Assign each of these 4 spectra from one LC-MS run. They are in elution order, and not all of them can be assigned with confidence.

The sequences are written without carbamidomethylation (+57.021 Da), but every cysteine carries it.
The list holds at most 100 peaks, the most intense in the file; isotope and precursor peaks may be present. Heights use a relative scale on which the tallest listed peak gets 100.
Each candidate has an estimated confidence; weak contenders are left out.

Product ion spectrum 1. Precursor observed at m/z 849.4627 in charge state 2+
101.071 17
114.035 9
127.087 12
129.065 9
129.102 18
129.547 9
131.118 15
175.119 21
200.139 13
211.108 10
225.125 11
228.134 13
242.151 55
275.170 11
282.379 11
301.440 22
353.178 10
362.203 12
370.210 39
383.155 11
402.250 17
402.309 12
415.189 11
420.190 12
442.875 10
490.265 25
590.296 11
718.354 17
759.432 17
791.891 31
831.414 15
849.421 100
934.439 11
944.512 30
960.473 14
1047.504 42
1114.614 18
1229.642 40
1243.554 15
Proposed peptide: LQQVN(deam)GLGQGLVQSAGK (prob. 0.90)
Matched peaks:
  101.071 imm(Q)
  129.102 y1-H2O
  225.125 b2-NH3
  228.134 GLG internal
  242.151 b2
  275.170 y3
  353.178 b3-NH3
  362.203 y4
  370.210 b3
  490.265 y5
  759.432 y8
  944.512 y10
  1114.614 y12
  1229.642 y13

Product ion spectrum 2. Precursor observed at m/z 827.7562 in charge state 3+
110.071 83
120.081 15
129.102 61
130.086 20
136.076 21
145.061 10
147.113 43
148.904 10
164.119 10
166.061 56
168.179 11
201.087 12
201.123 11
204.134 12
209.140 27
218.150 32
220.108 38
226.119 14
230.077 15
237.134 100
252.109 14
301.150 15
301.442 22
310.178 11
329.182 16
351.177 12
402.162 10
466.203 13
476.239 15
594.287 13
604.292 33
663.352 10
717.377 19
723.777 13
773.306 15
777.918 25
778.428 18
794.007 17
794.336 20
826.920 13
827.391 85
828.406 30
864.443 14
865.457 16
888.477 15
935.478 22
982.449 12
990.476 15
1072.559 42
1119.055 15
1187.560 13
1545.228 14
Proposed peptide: SGVGLSSYLSAEKEPSPQTSASLGK via the M+1 peak (prob. 0.90)
Matched peaks:
  129.102 y1-H2O
  130.086 y1-NH3
  136.076 imm(Y)
  145.061 b2
  147.113 y1
  204.134 y2
  226.119 b3-H2O
  301.150 b4
  329.182 AEK internal
  864.443 b9
  865.457 y17(2+)
  888.477 y9
  1072.559 y11

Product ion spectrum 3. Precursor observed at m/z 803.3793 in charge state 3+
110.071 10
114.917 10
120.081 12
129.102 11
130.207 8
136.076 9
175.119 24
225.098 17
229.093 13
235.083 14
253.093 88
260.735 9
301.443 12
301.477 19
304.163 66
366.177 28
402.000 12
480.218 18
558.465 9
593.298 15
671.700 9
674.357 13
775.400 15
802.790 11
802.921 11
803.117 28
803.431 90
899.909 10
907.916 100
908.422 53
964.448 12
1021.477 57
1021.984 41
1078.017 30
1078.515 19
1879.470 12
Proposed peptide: DHINLPGFCGENPLRGPNDER via the M+1 peak (prob. 0.90)
Matched peaks:
  110.071 imm(H)
  120.081 imm(F)
  175.119 y1
  225.098 a2
  235.083 b2-H2O
  253.093 b2
  304.163 y2
  366.177 b3
  480.218 b4
  593.298 b5
  907.916 y16(2+)
  908.422 y16(2+) isotope
  964.448 y17(2+)
  1021.477 y18(2+)
  1021.984 y18(2+) isotope
  1078.017 y19(2+)
  1078.515 y19(2+) isotope

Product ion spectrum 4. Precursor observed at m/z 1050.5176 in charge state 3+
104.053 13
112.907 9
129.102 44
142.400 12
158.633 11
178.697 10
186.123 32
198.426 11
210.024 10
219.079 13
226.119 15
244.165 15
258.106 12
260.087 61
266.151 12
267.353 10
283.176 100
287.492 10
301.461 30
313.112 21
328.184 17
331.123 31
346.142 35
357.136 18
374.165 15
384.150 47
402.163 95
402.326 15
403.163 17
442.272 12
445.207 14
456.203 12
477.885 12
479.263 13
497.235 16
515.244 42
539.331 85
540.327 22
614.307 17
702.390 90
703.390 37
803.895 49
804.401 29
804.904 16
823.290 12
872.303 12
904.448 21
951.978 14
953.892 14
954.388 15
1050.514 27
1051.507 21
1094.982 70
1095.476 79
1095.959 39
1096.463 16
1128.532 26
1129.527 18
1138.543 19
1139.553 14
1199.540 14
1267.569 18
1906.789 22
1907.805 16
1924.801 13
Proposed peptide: IQDVGFMPMGAVAPGAPPAAAAPEATEEDLPK via the M+1 peak (prob. 0.60)
Matched peaks:
  104.053 imm(M)
  129.102 y1-H2O
  244.165 y2
  803.895 y16(2+)
  804.401 y16(2+) isotope
  804.904 y16(2+) 2nd isotope
  951.978 y20(2+)
  1128.532 y10
  1129.527 y10 isotope

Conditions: The sample originates from Sus scrofa domesticus. Digestion was done with trypsin. Run on Q Exactive HF, fragmented with HCD.